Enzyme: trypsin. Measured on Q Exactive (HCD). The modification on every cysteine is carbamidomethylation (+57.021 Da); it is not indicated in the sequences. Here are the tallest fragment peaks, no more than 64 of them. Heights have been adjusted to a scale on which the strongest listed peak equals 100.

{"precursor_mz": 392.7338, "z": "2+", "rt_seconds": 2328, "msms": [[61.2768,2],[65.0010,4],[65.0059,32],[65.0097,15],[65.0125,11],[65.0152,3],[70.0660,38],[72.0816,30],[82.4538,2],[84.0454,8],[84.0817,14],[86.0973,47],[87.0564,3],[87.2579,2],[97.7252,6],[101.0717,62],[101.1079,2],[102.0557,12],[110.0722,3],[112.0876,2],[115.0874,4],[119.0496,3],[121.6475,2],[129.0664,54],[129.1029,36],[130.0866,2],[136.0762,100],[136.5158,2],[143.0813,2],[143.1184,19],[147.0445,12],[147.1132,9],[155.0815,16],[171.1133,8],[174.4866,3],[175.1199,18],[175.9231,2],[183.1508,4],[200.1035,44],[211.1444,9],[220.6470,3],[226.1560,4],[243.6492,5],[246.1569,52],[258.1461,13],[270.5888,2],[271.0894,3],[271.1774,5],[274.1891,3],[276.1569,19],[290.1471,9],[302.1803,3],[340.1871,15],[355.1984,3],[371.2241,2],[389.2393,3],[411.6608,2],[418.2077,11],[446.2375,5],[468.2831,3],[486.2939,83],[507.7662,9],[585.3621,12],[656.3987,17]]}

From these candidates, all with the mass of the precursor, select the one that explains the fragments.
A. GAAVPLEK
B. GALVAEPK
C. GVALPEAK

Candidate A: GAAVPLEK.

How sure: 99%
Peak identities: y4 486.2939; a2 101.0717; b2 129.0664; L/I immonium 86.0973; b3 200.1035; P immonium 70.0660; y1-H2O 129.1029; V immonium 72.0816; y2 276.1569; int(AV-CO) 143.1184; y6 656.3987; int(PLE) 340.1871; K-NH3 immonium 84.0817; y2-H2O 258.1461; y5 585.3621; E immonium 102.0557; y1 147.1132; int(PL) 211.1444; E-H2O immonium 84.0454; int(AV) 171.1133; y4 2+ 243.6492; int(AA-CO) 115.0874; int(PL-CO) 183.1508; y4-H2O 468.2831; y3 389.2393; y1-NH3 130.0866; int(AA) 143.0813; K immonium 101.1079